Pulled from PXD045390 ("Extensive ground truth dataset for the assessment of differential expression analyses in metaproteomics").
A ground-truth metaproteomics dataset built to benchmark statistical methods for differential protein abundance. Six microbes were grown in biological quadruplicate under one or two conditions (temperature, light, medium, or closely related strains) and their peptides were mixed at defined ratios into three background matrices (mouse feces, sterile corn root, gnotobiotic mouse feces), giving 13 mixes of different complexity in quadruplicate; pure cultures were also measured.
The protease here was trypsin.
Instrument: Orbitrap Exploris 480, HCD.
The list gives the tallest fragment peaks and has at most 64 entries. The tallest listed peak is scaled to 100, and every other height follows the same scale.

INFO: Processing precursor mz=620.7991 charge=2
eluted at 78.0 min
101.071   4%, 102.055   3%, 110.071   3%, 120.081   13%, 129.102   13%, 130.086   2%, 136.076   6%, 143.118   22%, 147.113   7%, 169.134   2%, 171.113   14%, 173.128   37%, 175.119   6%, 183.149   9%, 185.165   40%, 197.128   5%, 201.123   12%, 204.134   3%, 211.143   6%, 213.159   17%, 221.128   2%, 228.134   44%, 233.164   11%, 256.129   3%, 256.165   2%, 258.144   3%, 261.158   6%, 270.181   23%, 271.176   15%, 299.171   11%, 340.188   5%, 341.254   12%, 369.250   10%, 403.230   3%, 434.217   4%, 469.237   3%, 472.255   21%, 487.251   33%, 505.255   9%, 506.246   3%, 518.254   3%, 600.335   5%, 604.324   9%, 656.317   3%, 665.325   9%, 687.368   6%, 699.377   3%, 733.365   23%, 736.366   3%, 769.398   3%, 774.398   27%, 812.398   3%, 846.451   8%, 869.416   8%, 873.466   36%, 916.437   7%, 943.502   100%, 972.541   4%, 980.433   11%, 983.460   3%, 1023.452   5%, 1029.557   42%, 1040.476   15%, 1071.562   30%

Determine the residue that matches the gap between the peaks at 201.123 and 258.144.
The residue mass of glycine (G) is 57.021, which matches the gap of 57.021.

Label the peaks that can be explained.
| m/z | ion |
|---|---|
| 147.113 | y1 |
| 261.158 | y2 |
| 403.230 | y4 |
| 518.254 | y5 |
| 665.325 | y6 |
| 812.398 | y7 |
| 869.416 | y8 |
| 983.460 | y9 |
| 1040.476 | y10 |
| 201.123 | b2 |
| 258.144 | b3 |
| 980.433 | b10 |
| 129.102 | y1-H2O |
| 130.086 | y1-NH3 |
| 1023.452 | y10-NH3 |
| 173.128 | a2 |
| 120.081 | immonium F |

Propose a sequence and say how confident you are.
SLGNGFFDAANK
ID confidence: confident, 99%
Probable second peptide in the scan: AVGAPIEVAGMAR/2 at m/z 621.33, with b2 171.113, y1 175.119, b3 228.134, b4 299.171, y4 434.217, y5 505.255, y6 604.324, y7 733.365, y8 846.451, y9 943.502, y11 1071.562